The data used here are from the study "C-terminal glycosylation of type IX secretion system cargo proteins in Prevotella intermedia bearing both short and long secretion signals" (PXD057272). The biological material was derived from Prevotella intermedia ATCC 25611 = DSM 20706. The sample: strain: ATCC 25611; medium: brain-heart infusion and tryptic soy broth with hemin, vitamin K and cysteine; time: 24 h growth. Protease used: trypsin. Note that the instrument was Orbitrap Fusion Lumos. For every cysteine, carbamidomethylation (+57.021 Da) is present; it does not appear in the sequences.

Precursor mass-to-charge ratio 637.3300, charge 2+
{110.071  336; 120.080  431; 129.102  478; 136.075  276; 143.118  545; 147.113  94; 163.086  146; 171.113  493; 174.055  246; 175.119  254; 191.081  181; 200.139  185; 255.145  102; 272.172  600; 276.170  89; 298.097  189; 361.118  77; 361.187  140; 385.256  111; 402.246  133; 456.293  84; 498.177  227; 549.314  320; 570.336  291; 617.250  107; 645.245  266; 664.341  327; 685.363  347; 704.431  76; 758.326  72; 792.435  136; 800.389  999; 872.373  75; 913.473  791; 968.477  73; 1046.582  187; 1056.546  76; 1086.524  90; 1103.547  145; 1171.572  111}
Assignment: GLW(+3.99)LDDNAIPR
Confidence: 90%
Next best: none close
Modified residues: oxidation to kynurenine on W3; Chemical formula: C56H88N16O18; Monoisotopic mass: 1272.6463 Da; Intensity explained: 51%; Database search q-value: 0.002; From protein: Aminomethyltransferase (gcvT, A0A246ET92); Order not fixed by the main ion series: G1-L2
Marked peaks: 143.118 -> a2 | 171.113 -> b2 | 175.119 -> y1 | 255.145 -> y2-NH3 | 272.172 -> y2 | 361.187 -> b3 | 385.256 -> y3 | 456.293 -> y4 | 570.336 -> y5 | 685.363 -> y6 | 800.389 -> y7 | 872.373 -> b8-NH3 | 913.473 -> y8 | 1086.524 -> y9-NH3 | 1103.547 -> y9